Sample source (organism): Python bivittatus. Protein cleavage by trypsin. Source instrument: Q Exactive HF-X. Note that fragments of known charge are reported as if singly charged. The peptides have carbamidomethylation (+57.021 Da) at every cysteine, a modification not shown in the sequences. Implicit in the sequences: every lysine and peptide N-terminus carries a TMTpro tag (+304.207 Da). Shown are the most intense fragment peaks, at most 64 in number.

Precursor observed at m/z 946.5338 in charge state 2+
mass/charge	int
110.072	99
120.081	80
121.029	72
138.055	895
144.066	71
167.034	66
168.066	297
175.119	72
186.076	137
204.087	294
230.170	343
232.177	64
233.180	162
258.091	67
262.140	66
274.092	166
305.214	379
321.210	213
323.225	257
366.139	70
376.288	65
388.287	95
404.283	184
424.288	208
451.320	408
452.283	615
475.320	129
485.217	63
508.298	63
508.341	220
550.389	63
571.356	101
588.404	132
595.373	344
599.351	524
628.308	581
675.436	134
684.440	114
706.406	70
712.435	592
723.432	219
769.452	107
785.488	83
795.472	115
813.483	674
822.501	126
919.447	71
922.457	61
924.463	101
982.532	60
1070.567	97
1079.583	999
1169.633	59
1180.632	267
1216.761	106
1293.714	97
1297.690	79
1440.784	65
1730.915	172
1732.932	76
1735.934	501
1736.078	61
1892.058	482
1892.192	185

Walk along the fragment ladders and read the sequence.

The 2+ precursor ion, m/z 946.5338, has neutral mass 1891.053 Da.

The y series is read from the C-terminus and starts from water plus a proton (19.018):
y1 451.320: +432.302 = K(+304.21)
y2 508.341: +57.021 = G
y3 595.373: +87.032 = S
y4 723.432: +128.059 = Q
y5 822.501: +99.069 = V
y6 982.532: +160.031 = C(+57.02)
y7 1079.583: +97.051 = P
y8 1180.632: +101.049 = T
y9 1293.714: +113.082 = L/I
y10 1440.784: +147.070 = F
Difference between MH+ and the last y ion: 451.28 = F with the terminal +304.21

Starting from a proton (1.007), the b series reads from the N-terminus:
b1 452.283: +451.276 = F with the terminal +304.21
b2 599.351: +147.068 = F
b3 712.435: +113.084 = L/I
b4 813.483: +101.048 = T
b6 1070.567: +257.084 = a gap consistent with C(+57.02) + P, or E + Q
b7 1169.633: +99.066 = V
b8 1297.690: +128.057 = Q
Subtracting water and the last b ion from MH+: 576.36 = residues left unassigned

The spectrum matches FFLTPCVQSGK, whose calculated mass is 1891.052 Da. The steps do not tell L from I, so the letters chosen there are not shown by the ladders.

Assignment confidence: 0.99
Identified fragments:
mz,ion
120.081,imm(F)
258.091,internal PC
305.214,whole tag
424.288,a1
451.320,y1
452.283,b1
485.217,internal PCVQ
508.341,y2
571.356,a2
595.373,y3
599.351,b2
684.440,a3
706.406,y4-17
712.435,b3
723.432,y4
785.488,a4
795.472,b4-18
813.483,b4
822.501,y5
982.532,y6
1070.567,b6
1079.583,y7
1169.633,b7
1180.632,y8
1293.714,y9
1297.690,b8
1440.784,y10
1892.058,prec